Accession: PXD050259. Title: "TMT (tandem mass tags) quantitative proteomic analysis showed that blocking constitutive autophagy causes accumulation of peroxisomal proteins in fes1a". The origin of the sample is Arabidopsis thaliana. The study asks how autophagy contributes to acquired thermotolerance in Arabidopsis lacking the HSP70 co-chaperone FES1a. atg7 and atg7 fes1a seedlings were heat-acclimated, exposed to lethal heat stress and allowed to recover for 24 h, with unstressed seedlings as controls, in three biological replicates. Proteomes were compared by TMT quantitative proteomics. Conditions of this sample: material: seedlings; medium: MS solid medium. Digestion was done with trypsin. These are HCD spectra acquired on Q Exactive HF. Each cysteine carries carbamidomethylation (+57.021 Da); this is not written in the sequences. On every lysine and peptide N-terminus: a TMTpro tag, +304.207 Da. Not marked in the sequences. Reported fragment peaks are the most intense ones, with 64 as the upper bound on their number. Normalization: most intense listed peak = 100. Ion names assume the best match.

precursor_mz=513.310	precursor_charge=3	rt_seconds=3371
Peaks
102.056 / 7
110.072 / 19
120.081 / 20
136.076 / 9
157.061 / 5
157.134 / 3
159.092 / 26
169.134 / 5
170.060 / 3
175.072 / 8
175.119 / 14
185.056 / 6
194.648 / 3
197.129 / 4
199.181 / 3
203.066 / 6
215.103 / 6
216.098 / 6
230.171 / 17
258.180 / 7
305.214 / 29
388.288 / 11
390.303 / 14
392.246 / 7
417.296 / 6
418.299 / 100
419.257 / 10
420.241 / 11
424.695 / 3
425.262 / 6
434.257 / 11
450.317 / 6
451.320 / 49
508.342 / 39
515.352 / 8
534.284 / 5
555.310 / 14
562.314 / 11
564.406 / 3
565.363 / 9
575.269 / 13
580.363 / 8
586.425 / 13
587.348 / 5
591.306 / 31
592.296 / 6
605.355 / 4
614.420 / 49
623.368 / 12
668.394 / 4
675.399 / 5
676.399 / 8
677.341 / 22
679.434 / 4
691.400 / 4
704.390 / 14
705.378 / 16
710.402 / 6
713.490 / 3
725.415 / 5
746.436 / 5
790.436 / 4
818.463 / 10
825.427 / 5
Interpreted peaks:
  451.320 y1 +K
  508.342 y2 +G
  623.368 y3 +D
  710.402 y4 +S
  825.427 y5 +D
  418.299 b1 +L
  515.352 b2 +P
  614.420 b3 +V
  713.490 b4 +V
  605.355 y3-H2O
  390.303 a1
  586.425 a3
  305.214 whole tag
Candidates, best first:
1. LPVVDSDGK [almost certain]
PTMs: only the fixed ones | Formula: C56[13C]14H118N12[15N]4O21 | Theoretical neutral mass: 1536.9009 Da | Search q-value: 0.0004 | Order not shown by the fragments: none